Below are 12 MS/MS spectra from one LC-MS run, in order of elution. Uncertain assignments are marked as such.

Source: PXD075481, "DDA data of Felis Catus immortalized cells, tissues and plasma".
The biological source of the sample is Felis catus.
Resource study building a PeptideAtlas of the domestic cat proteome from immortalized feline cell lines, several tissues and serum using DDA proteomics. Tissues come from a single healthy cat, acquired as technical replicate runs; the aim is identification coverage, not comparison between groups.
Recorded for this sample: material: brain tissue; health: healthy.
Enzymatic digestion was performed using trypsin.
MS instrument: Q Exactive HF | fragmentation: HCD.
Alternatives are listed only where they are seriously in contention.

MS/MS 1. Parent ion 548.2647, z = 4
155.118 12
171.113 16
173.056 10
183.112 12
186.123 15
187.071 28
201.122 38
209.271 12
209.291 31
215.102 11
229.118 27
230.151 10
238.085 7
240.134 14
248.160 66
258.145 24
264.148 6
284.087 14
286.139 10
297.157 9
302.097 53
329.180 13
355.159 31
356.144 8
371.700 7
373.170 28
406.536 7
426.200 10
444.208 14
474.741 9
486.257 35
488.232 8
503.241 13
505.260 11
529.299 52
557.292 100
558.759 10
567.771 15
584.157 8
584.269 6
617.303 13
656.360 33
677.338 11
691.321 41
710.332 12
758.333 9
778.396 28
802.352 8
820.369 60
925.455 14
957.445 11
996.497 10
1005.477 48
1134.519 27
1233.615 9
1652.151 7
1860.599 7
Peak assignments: 248.160 (y2 +TK), 505.260 (y4 +QE), 691.321 (y6 +GE), 820.369 (y7 +E), 474.741 (y8^2+ +K), 1005.477 (y9 +G), 503.241 (y9^2+), 1134.519 (y10 +E), 567.771 (y10^2+), 1233.615 (y11 +V), 617.303 (y11^2+), 710.332 (y13^2+ +GE), 258.145 (b2 +KE), 373.170 (b3 +D), 486.257 (b4 +I), 557.292 (b5 +A), 656.360 (b6 +V), 957.445 (b9 +N(deam)GE), 488.232 (y4-17), 802.352 (y7-18), 558.759 (y10-18^2+), 240.134 (b2-18), 355.159 (b3-18), 356.144 (b3-17), 584.269 (b11-18^2+), 677.338 (b13-17^2+), 230.151 (a2), 529.299 (a5), 171.113 (internal-AV), 173.056 (internal-N(deam)G), 186.123 (internal-GK), 187.071 (internal-GE), 201.122 (internal-DI-28), 215.102 (internal-VN(deam)), 229.118 (internal-DI), 284.087 (internal-N(deam)GE-18), 286.139 (internal-AVN(deam)), 302.097 (internal-N(deam)GE), 444.208 (internal-EGKE)
Interpretation: KEDIAVN(deam)GEVEGKEGEQETK
Certainty: 0.85
Close rivals: something else [0.15]
Molecular formula: C90H148N24O39 | Matched intensity: 82% | From protein: Neurofilament medium polypeptide (NEFM, A0ABI7YX24) | Residues: 743-762 | Taxon: Felis catus

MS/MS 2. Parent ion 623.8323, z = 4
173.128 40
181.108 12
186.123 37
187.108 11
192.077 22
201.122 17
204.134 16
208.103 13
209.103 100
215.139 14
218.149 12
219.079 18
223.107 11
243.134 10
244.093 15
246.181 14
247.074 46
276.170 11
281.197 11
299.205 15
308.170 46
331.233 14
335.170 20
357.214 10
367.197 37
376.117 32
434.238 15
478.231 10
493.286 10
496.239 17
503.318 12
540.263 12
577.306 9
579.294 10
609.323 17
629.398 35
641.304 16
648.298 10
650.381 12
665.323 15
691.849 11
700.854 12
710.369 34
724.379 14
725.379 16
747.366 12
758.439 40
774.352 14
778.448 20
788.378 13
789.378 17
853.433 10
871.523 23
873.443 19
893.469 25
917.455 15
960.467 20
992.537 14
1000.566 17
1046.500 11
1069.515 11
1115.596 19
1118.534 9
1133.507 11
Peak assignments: 246.181 (y2 +VK), 503.318 (y4 +KE), 650.381 (y5 +F), 778.448 (y7 +GA), 893.469 (y8 +D), 992.537 (y9 +V), 209.103 (b2 +AH), 308.170 (b3 +V), 493.286 (b5 +GK), 579.294 (b11^2+), 700.854 (b14^2+ +ATA), 357.214 (y3-18), 691.849 (b14-18^2+), 181.108 (a2), 244.093 (internal-DGA)
Interpretation: AHVGKPAPDFHATAVVDGAFKEVK at M+1
Certainty: 0.99
Molecular formula: C114H175N31O32 | Matched intensity: 27% | From protein: Peroxiredoxin-2 (PRDX2, A0ABI8ARQ5) | Residues: 6-29 | Taxon: Felis catus

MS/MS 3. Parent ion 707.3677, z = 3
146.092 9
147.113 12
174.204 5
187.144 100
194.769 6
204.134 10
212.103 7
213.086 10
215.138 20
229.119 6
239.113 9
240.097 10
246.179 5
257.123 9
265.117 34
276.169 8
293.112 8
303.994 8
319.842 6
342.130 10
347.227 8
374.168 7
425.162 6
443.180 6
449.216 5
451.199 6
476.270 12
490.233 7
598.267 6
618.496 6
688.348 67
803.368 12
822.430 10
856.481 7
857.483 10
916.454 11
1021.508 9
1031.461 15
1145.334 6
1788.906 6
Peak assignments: 147.113 (y1 +K), 246.179 (y2 +V), 347.227 (y3 +T), 476.270 (y4 +E), 688.348 (y6 +PD), 803.368 (y7 +D), 916.454 (y8 +I), 215.138 (b2 +TL), 187.144 (a2), 213.086 (internal-DP), 229.119 (internal-ID), 257.123 (internal-QQ), 276.169 (internal-FK), 342.130 (internal-PDE)
Interpretation: TLQQQTFKIDIDPDETVK at M+1
Certainty: 0.80
Close rivals: something else [0.20]

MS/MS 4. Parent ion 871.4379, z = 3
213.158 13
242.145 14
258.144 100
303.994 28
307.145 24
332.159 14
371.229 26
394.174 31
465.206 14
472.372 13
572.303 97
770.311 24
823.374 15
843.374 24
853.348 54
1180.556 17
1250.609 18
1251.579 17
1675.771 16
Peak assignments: 307.145 (y2 +C(cam)K), 394.174 (y3 +S), 465.206 (y4 +A), 823.374 (y7 +NML), 1250.609 (y12), 258.144 (b3 +SAV), 371.229 (b4 +L), 213.158 (internal-VL)
Interpretation: SAVLISSKPGC(cam)FIAGADINMLASC(cam)K at M+2
Certainty: 0.60
Close rivals: SAVLISSKPGC(cam)FIAGADIN(deam)MLASC(cam)K at M+1 [0.25]
The extra dalton could be deamidation or an isotope peak.
From protein: enoyl-CoA hydratase (HADHA, A0ABI7XMS2) | Residues: 87-111 | Taxon: Felis catus

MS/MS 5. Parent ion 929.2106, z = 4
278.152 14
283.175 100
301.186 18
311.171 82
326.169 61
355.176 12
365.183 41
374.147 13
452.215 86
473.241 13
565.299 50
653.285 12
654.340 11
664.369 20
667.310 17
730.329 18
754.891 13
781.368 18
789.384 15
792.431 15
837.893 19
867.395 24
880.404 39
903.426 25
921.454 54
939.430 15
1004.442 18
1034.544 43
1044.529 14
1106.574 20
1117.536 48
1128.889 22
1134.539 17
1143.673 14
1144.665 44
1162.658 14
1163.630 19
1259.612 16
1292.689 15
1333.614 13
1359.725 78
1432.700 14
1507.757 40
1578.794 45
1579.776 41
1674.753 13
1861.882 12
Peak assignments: 278.152 (y2 +MK), 365.183 (y3 +S), 452.215 (y4 +S), 565.299 (y5 +L), 664.369 (y6 +V), 792.431 (y7 +Q), 921.454 (y8 +E), 1034.544 (y9 +L), 1162.658 (y10 +K), 1507.757 (y13 +SEE), 1578.794 (y14 +A), 654.340 (b7), 903.426 (y16-18^2+), 311.171 (b4-18), 326.169 (internal-PVE), 374.147 (internal-QNM)
Interpretation: AASVPVEFQEHHLSEVQNMASEEKLEQVLSSMK at M+2
Certainty: 0.40
Close rivals: AASVPVEFQEHHLSEVQN(deam)MASEEKLEQVLSSMK at M+1 [0.25]; AASVPVEFQEHHLSEVQ(deam)NMASEEKLEQVLSSMK at M+1 [0.10]; AASVPVEFQ(deam)EHHLSEVQNMASEEKLEQVLSSMK at M+1 [0.10]
The extra dalton could be deamidation or an isotope peak.
From protein: Isocitrate dehydrogenase [NAD] subunit, mitochondrial (IDH3B, A0ABI7Z059) | Residues: 73-105 | Taxon: Felis catus

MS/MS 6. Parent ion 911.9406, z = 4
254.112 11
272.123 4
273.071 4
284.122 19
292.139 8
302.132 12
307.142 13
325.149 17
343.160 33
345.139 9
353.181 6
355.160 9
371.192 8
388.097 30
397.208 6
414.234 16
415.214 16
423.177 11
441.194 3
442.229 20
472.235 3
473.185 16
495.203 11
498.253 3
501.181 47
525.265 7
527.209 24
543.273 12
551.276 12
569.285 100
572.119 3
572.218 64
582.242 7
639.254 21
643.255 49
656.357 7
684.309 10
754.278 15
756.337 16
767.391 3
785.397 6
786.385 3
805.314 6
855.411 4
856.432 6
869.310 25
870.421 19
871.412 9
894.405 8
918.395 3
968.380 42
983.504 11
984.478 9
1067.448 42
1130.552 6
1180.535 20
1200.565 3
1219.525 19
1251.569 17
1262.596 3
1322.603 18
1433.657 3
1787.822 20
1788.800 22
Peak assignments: 472.235 (y4), 569.285 (y5 +P), 684.309 (y6 +D), 870.421 (y8 +SV), 983.504 (y9 +L), 1130.552 (y10 +F), 1433.657 (y13 +GDM), 1787.822 (y16 +PQE), 894.405 (y16^2+), 302.132 (b3 +ATE), 415.214 (b4 +L), 543.273 (b5 +Q), 656.357 (b6 +L), 785.397 (b7 +E), 856.432 (b8 +A), 1200.565 (b11 +TQD), 284.122 (b3-18), 397.208 (b4-18), 525.265 (b5-18), 767.391 (b7-18), 254.112 (internal-PSS-18), 272.123 (internal-PSS), 292.139 (internal-PGH), 343.160 (internal-PSSA), 345.139 (internal-TQD), 353.181 (internal-ELQ-18), 355.160 (internal-PQE), 371.192 (internal-ELQ), 423.177 (internal-PGHM), 442.229 (internal-QLEA), 527.209 (internal-PQEGD)
Interpretation: ATELQLEATQDLTPSSAVPQEGDMFLSVDPGHMK at M+2
Certainty: 0.90
Molecular formula: C156H248N40O56S2 | Matched intensity: 42% | From protein: Microtubule-associated protein (MAP2, A0ABI7YUH5) | Residues: 1241-1274 | Taxon: Felis catus

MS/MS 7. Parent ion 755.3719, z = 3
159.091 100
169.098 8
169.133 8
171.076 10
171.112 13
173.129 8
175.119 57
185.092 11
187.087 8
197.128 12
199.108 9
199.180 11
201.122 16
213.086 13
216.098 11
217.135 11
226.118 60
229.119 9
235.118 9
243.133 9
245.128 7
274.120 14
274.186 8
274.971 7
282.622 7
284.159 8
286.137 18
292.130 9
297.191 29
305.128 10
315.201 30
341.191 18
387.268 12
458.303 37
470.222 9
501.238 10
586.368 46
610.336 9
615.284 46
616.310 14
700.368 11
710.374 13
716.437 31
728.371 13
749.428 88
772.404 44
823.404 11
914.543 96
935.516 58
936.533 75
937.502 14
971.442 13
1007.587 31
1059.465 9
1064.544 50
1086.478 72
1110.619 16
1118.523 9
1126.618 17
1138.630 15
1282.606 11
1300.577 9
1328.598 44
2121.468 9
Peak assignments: 175.119 (y1 +R), 274.186 (y2 +V), 387.268 (y3 +L), 458.303 (y4 +A), 586.368 (y5 +Q), 749.428 (y6 +Y), 935.516 (y7 +W), 1064.544 (y8 +E), 501.238 (b4), 615.284 (b5 +N), 728.371 (b6 +L), 971.442 (b8 +QD), 1086.478 (b9 +D), 1328.598 (b11 +LE), 700.368 (a6), 201.122 (internal-DL-28), 229.119 (internal-DL), 243.133 (internal-LE), 292.130 (internal-YQ), 159.091 (imm W)
Interpretation: SREQNLQDDLEWYQALVR at M+1
Certainty: 0.99
Molecular formula: C98H151N29O33 | Matched intensity: 47% | From protein: G-protein coupled receptors family 3 profile domain-containing protein (GPR158, A0ABI7YDC2) | Residues: 142-159 | Taxon: Felis catus

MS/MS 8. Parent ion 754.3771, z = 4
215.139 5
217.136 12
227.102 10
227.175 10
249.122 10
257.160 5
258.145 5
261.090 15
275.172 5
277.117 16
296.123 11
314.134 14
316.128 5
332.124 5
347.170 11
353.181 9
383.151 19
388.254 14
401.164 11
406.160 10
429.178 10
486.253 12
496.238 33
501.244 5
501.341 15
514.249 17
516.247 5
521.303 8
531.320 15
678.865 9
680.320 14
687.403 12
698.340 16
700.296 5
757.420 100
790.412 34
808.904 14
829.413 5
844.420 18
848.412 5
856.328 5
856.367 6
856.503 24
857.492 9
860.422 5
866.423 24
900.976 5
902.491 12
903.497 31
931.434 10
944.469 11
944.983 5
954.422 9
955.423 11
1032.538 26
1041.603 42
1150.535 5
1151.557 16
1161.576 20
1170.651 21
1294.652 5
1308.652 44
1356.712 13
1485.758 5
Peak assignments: 531.320 (y4), 757.420 (y6 +PE), 856.503 (y7 +V), 1041.603 (y9 +GK), 521.303 (y9^2+), 1170.651 (y10 +E), 1356.712 (y11 +W), 678.865 (y11^2+), 1485.758 (y12 +E), 808.904 (y13^2+ +M), 844.420 (y14^2+ +A), 900.976 (y15^2+ +I), 944.469 (y16^2+ +S), 314.134 (b3 +SPE), 401.164 (b4 +S), 514.249 (b5 +L), 698.340 (b7 +PS), 866.423 (b9 +PA), 257.160 (y4-18^2+), 296.123 (b3-18), 383.151 (b4-18), 496.238 (b5-18), 680.320 (b7-18), 848.412 (b9-18), 486.253 (a5), 227.102 (internal-PE), 261.090 (internal-ME), 316.128 (internal-EW), 332.124 (internal-AME), 353.181 (internal-PSPA), 429.178 (internal-PAME), 501.244 (internal-WEGK)
Interpretation: SPESLPSPAMESIAMEWEGKVPELKDR at M+1
Certainty: 0.98
Molecular formula: C131H209N33O44S2 | Matched intensity: 57% | From protein: Microtubule associated protein 1A (MAP1A, A0ABI7Z5R3) | Residues: 1563-1589 | Taxon: Felis catus

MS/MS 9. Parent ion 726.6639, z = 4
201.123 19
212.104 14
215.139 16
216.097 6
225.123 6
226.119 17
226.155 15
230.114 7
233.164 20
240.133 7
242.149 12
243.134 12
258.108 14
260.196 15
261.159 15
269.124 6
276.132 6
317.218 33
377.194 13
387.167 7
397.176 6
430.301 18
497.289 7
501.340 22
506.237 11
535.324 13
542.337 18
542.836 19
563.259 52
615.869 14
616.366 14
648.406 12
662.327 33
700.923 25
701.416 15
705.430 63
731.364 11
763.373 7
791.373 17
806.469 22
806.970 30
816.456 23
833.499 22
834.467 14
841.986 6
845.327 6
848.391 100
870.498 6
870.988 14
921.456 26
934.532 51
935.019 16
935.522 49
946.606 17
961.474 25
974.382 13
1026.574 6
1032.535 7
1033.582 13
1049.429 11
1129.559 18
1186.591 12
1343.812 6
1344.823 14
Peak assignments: 260.196 (y2 +IK), 317.218 (y3 +G), 430.301 (y4 +L), 501.340 (y5 +A), 648.406 (y6 +F), 705.430 (y7 +G), 934.532 (y9 +TQ), 226.155 (b2 +KP), 946.606 (b9), 542.337 (b10^2+ +H), 615.869 (b11^2+ +F), 1343.812 (b12 +L), 700.923 (b13^2+ +G), 806.469 (b15^2+ +PN), 841.986 (b16^2+ +A), 870.498 (b17^2+ +G), 935.019 (b18^2+ +E), 816.456 (y8-17), 1026.574 (b20-17^2+), 242.149 (internal-ALG), 258.108 (internal-AGE), 269.124 (internal-GPN), 276.132 (internal-GFA), 535.324 (internal-PPQLV), 542.836 (b10^2+ isotope), 616.366 (b11^2+ isotope), 806.970 (b15^2+ isotope), 935.522 (b18^2+ isotope), 1344.823 (b12 isotope)
Interpretation: KPPQLVLGLHFLGPNAGEVTQGFALGIK at M+2
Certainty: 0.90
Close rivals: KPPQLVLGLHFLGPNAGEVTQ(deam)GFALGIK at M+1 [0.10]
The extra dalton could be deamidation or an isotope peak.
Molecular formula: C136H217N35O35 | Matched intensity: 49% | From protein: thioredoxin-disulfide reductase (NADPH) (TXNRD2, A0ABI7ZI55) | Residues: 434-461 | Taxon: Felis catus

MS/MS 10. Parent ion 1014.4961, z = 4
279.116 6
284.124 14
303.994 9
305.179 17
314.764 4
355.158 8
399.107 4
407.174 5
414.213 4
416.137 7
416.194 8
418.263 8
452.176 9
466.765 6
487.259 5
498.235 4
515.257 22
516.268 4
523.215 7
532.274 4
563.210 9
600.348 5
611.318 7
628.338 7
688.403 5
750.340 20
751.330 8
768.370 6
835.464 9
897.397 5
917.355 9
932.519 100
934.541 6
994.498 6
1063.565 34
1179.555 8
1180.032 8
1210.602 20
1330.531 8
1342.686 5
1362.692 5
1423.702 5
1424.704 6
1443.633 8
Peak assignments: 305.179 (y3 +SAK), 418.263 (y4 +I), 688.403 (y7 +GNV), 835.464 (y8 +F), 932.519 (y9 +P), 466.765 (y9^2+), 1063.565 (y10 +M), 532.274 (y10^2+), 284.124 (b3 +EGP), 1179.555 (b21^2+), 452.176 (b5-18), 523.215 (b6-18), 750.340 (b8-18), 751.330 (b8-17), 897.397 (b9-18), 1423.702 (b13-18), 1424.704 (b13-17), 279.116 (internal-MF), 355.158 (internal-PQE), 407.174 (internal-QMF), 414.213 (internal-IYH), 416.194 (internal-PFGN), 515.257 (internal-PFGNV)
Interpretation: EGPEGANLFIYHLPQEFGDQDILQMFMPFGNVISAK at M+2
Certainty: 0.50
Close rivals: something else [0.50]

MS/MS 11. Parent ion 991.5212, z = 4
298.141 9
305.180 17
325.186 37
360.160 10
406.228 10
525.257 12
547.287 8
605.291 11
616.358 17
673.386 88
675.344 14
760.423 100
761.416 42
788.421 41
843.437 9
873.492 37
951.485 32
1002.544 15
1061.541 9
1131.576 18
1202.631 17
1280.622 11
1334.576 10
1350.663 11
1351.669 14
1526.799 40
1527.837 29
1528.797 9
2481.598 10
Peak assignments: 305.180 (y3 +SAK), 406.228 (y4 +T), 616.358 (y6 +PL), 673.386 (y7 +G), 760.423 (y8 +S), 873.492 (y9 +I), 1002.544 (y10 +E), 1131.576 (y11 +E), 1202.631 (y12 +A), 1526.799 (y15 +PQV), 547.287 (b5), 675.344 (b6 +Q), 788.421 (b7 +L), 951.485 (b8 +Y), 1350.663 (b12), 1061.541 (b9-18), 325.186 (internal-PQV), 360.160 (internal-LDM), 1351.669 (b12 isotope)
Interpretation: KAEAFQLYQEAAQLDMLLEKLPQVAEEISGPLTSAK at M+3
Certainty: 0.60
Close rivals: KAEAFQLYQ(deam)EAAQLDMLLEKLPQVAEEISGPLTSAK at M+2 [0.20]; KAEAFQLYQEAAQ(deam)LDMLLEKLPQVAEEISGPLTSAK at M+2 [0.05]
The extra dalton could be deamidation or an isotope peak.
From protein: Flotillin (FLOT1, A0ABI8A189) | Residues: 341-376 | Taxon: Felis catus

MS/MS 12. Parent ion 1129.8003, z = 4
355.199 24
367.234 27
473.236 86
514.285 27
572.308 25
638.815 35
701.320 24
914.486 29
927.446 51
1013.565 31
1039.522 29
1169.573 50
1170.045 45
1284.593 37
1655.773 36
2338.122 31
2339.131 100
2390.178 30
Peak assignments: 927.446 (y8), 1284.593 (y11 +WGN), 1655.773 (y14 +LEE), 2338.122 (y20), 1169.573 (y20^2+), 514.285 (b5), 367.234 (b4-18), 473.236 (internal-PFLD), 572.308 (internal-PFLDV), 2339.131 (y20 isotope)
Interpretation: AVTLEAPFLDVLNTMMDTTLPLTLEELEEWGNPSSDEKHK at M+2
Certainty: 0.35
Close rivals: AVTLEAPFLDVLN(deam)TMMDTTLPLTLEELEEWGNPSSDEKHK at M+1 [0.25]; something else [0.40]
The extra dalton could be deamidation or an isotope peak.